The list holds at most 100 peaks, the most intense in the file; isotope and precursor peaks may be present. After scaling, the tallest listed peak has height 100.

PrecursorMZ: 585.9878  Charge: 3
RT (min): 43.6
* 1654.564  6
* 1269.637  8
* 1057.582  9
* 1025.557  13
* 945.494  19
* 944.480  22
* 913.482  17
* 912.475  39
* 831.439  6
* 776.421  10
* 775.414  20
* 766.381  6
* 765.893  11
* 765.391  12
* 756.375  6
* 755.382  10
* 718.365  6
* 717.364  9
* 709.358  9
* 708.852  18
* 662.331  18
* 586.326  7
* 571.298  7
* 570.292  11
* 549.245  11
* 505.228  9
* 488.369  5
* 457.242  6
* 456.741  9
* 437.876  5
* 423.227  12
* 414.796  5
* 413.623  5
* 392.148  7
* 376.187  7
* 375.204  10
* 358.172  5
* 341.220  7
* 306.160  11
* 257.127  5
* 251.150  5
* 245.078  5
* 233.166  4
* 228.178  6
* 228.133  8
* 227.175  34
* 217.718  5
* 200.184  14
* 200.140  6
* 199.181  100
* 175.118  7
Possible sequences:
#1 LIIFDEIHLLNEMR 0.99
Calculated mass: 1754.9389 Da
Mass error: +1.5 ppm
Intensity explained: 69%
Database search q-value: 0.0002
Labelled peaks:
m/z 199.181: a2
m/z 912.475: y7
m/z 227.175: b2
m/z 775.414: y6
m/z 708.852: y11++
m/z 662.331: y5
m/z 913.482: y7 iso1
m/z 200.184: a2 iso1
m/z 1025.557: y8
m/z 765.391: y12++
m/z 306.160: y2
m/z 549.245: y4
m/z 765.893: y12++ iso1
m/z 776.421: y6 iso1
m/z 505.228: internal IFDE
m/z 456.741: y7++
m/z 709.358: y11++ iso1
m/z 1269.637: y10
m/z 228.133: internal LN
m/z 376.187: internal IFD
m/z 175.118: y1
m/z 392.148: internal FDE
m/z 200.140: internal LN-CO
m/z 457.242: y7++ iso1
m/z 228.178: b2 iso1
m/z 245.078: internal DE
m/z 251.150: internal IH
Likely interfering peptide: ILNLFFFEK (2+), giving b3 341.220, y3 423.227, y4 570.292, y5 717.364

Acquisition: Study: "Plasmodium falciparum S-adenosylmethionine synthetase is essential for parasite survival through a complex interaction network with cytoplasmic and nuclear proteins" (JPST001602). Proteolysis was carried out with trypsin. The peptide ions were fragmented by HCD.